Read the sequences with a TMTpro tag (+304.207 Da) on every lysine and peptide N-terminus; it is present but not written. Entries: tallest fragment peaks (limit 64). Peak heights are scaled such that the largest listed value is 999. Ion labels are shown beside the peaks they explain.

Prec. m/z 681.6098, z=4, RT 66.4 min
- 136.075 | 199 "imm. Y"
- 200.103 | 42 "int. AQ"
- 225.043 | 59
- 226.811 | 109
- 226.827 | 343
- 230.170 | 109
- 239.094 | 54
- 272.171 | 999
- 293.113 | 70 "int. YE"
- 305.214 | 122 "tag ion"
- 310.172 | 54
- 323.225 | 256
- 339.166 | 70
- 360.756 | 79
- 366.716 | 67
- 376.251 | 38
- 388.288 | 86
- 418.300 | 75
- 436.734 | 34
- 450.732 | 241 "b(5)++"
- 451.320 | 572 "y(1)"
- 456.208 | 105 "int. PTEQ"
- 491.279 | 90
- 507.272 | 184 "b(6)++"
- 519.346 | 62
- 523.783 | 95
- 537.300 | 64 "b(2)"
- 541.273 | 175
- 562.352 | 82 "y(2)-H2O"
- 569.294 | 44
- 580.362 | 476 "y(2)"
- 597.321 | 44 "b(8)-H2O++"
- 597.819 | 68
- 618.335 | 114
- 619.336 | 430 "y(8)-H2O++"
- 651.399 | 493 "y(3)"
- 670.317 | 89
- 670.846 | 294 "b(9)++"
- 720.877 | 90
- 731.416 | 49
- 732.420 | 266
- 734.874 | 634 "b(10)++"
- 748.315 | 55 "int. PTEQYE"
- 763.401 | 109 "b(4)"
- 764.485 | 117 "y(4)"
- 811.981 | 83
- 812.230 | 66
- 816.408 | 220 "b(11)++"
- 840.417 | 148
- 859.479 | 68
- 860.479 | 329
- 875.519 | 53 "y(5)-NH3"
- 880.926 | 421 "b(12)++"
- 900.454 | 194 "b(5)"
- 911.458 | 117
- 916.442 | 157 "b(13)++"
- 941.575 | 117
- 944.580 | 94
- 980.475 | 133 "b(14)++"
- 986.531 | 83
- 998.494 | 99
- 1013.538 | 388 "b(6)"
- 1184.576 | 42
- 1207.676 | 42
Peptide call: MTPEHLPTEQYEAQLAEK
Chance of being right: 99%
Modifications: only the fixed ones; Calculated mass: 2722.4133 Da; Mass error: -1.2 ppm; Share of listed intensity explained: 55%; Bond coverage: 13 of 17; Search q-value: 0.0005; Measured neutral mass: 2722.410 Da; Residues whose order the peaks leave open: M1-T2, P3-E4, P7-E9

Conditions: Protease: trypsin. Which instrument? Orbitrap Fusion Lumos.